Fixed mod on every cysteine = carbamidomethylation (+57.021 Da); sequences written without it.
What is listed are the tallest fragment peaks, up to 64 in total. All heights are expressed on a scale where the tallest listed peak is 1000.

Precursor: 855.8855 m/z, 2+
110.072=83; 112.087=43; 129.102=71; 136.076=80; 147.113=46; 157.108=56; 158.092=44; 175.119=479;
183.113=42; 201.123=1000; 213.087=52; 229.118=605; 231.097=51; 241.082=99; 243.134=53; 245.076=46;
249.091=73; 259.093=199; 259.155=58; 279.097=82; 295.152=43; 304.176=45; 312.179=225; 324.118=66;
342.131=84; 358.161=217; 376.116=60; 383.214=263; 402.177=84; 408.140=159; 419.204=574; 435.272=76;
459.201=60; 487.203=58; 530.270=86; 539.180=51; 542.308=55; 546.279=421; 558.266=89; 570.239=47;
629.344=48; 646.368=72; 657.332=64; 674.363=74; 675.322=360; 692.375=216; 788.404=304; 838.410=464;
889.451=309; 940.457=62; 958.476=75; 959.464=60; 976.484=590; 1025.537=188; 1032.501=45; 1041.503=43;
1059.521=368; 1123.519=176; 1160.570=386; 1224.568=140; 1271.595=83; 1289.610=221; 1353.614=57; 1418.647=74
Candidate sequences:
1) DLEETM[Oxidation]STLEYAHR (99%)
Modifications: oxidation on M6; Chemical formula: C71H111N19O28S; Monoisotopic mass: 1709.7567 Da; Share of listed intensity explained: 70%; Bond coverage: 12 of 13; Measured neutral mass: 1709.756 Da
Assigned peaks: 110.072 (H immonium), 112.087 (R-NH3 immonium), 136.076 (Y immonium), 157.108 (y1-H2O), 158.092 (y1-NH3), 175.119 (y1), 201.123 (a2), 213.087 (int ET-H2O), 229.118 (b2), 231.097 (int ET), 241.082 (int EE-H2O), 243.134 (int LE), 249.091 (int TM[Oxidation]), 259.093 (int EE), 295.152 (y2-NH3), 312.179 (y2), 358.161 (b3), 383.214 (y3), 487.203 (b4), 546.279 (y4), 570.239 (b5-H2O), 675.322 (y5), 788.404 (y6), 889.451 (y7), 958.476 (y8-H2O), 959.464 (y8-NH3), 976.484 (y8), 1059.521 (y9-CH4SO), 1123.519 (y9), 1160.570 (y10-CH4SO), 1224.568 (y10), 1289.610 (y11-CH4SO), 1353.614 (y11), 1418.647 (y12-CH4SO)

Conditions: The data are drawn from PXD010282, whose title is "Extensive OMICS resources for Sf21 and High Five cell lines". Species listed for the study: Spodoptera frugiperda and Trichoplusia ni. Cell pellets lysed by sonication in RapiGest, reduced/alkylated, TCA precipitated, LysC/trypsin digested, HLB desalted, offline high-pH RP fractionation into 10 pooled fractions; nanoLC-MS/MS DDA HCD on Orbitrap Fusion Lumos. Conditions of this sample: strain: Sf21; material: cells; extract: tryptic peptides, high pH reversed-phase prefractionated; method: MaxQuant Andromeda peak list, HCD FTMS. The peptides come from proteins digested with trypsin. The peak lists were processed by MaxQuant, which moves fragments of known charge to their 1+ m/z.